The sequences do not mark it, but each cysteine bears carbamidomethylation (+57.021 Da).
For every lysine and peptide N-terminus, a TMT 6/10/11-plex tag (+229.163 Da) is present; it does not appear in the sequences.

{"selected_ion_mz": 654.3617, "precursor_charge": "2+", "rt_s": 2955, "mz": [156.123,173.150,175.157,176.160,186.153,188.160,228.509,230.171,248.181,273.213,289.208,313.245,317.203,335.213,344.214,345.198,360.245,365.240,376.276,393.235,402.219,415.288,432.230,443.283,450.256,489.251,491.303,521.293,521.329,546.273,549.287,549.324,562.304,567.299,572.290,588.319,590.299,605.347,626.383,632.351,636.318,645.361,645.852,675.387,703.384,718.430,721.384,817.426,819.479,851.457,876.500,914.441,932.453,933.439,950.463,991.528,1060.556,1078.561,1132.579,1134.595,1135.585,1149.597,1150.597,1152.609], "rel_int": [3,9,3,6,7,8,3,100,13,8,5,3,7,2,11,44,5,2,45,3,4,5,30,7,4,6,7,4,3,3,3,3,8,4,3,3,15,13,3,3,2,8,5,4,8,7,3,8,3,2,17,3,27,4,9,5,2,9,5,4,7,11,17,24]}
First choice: SDGTLNDK
ID confidence: high, 99%
Mods: only the fixed ones
Theoretical neutral mass: 1306.7134 Da
Precursor error: -3.5 ppm
Backbone bonds with an ion: 7 of 7
Source protein: Ribosome biogenesis protein MAK21 (MAK21, Q12176)
Position in protein: 279-286
Cleavage: one end was not made by the enzyme
Order not shown by the fragments: none
Fragment ions:
ion	m/z
cleaved tag	230.171
a1	289.208
b1	317.203
y1	376.276
b2	432.230
b3	489.251
y2	491.303
a4	562.304
b4-H2O	572.290
y3-NH3	588.319
b4	590.299
y3	605.347
precursor-H2O++	645.361
precursor-NH3++	645.852
a5	675.387
b5	703.384
y4	718.430
b6	817.426
y5	819.479
y6	876.500
b7-H2O	914.441
b7	932.453
y7	991.528

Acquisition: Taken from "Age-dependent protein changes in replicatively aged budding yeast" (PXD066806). The biological material was derived from Saccharomyces cerevisiae. Sample conditions: strain: BY4743 (diploid); material: isolated nuclei. Protease: trypsin. Analysis was carried out on Q Exactive.